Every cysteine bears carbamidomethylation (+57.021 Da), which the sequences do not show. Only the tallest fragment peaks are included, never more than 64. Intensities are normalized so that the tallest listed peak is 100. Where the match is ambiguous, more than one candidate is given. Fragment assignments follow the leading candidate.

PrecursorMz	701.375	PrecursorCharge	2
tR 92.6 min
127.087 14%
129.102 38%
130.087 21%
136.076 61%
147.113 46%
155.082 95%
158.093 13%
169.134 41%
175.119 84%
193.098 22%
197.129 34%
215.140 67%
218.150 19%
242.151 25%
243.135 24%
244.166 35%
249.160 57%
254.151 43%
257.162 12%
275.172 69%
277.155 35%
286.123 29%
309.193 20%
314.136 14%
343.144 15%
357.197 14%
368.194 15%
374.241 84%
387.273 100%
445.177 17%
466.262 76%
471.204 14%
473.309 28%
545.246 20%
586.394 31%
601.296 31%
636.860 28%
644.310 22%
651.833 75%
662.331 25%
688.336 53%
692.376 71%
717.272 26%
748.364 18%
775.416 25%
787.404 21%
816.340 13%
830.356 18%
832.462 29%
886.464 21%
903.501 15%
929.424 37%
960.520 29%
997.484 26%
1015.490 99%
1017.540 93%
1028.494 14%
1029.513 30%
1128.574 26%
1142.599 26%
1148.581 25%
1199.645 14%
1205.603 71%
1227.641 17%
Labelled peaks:
* 158.09 = y1-NH3
* 175.12 = y1
* 215.14 = a2
* 243.14 = b2
* 257.16 = y2-NH3
* 387.27 = y3
* 466.26 = y7(2+)
* 636.86 = y10(2+)
* 662.33 = y5
* 692.38 = precursor-H2O(2+)
* 775.42 = y6
* 997.48 = b8-H2O
* 1015.49 = b8
* 1029.51 = y8-NH3
* 1128.57 = b9
* 1142.60 = y9-NH3
* 1199.65 = a10
* 1227.64 = b10
Best hit: EILDRICDLVR, 90%
Modified residues: only the fixed ones | Elemental formula: C59H104N18O19S | Monoisotopic mass: 1400.7446 Da | Bond coverage: 8 of 10 | Taxon: Fusobacterium nucleatum

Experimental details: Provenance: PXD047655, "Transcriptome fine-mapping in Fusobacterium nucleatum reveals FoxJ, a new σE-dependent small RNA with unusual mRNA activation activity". The sample is from Fusobacterium nucleatum subsp. nucleatum ATCC 23726. Conditions of this sample: strain: ATCC 23726; material: cells; genome: NZ_CP028109.1. Digestion enzyme: trypsin. MS2 spectra: HCD, acquired on Orbitrap Fusion.